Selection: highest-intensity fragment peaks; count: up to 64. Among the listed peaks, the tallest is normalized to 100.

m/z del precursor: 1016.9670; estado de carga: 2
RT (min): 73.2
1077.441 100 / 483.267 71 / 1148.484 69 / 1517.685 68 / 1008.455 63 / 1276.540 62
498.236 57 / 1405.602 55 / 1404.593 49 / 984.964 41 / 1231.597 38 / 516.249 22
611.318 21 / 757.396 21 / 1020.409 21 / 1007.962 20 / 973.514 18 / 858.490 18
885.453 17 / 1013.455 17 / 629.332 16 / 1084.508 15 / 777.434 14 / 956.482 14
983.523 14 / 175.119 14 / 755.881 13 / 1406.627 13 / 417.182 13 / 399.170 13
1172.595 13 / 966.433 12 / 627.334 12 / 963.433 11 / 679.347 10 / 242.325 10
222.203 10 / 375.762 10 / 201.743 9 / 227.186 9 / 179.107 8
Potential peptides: {"TPMSVLQQAGGSM[Oxidation]MDGPGPR": "50%", "TPMSVLQQAGGSMM[Oxidation]DGPGPR": "45%"}
The site of the modification is ambiguous.
Protein: Serine/arginine repetitive matrix protein 2 (SRRM2, Q9UQ35) | Measured neutral mass: 2031.919 Da
Fragment assignments (best match): 175.119 -> y1, 483.267 -> y5, 1020.409 -> y10, 1077.441 -> y11, 1148.484 -> y12, 1276.540 -> y13, 1404.593 -> y14, 1517.685 -> y15, 966.433 -> y19(2+), 417.182 -> b4, 516.249 -> b5, 629.332 -> b6, 757.396 -> b7, 885.453 -> b8, 956.482 -> b9, 399.170 -> b4-H2O, 498.236 -> b5-H2O, 611.318 -> b6-H2O, 984.964 -> precursor-CH4SO(2+), 1007.962 -> precursor-H2O(2+), 1008.455 -> precursor-NH3(2+), 1405.602 -> y14 isotope

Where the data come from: Species of origin: Homo sapiens. Recorded for this sample: strain: U2OS; treatment: untreated; time: 0 h; extract: His10-SUMO-2 conjugate purification (denaturing). Protein digestion was performed with trypsin. The method of fragmentation was HCD.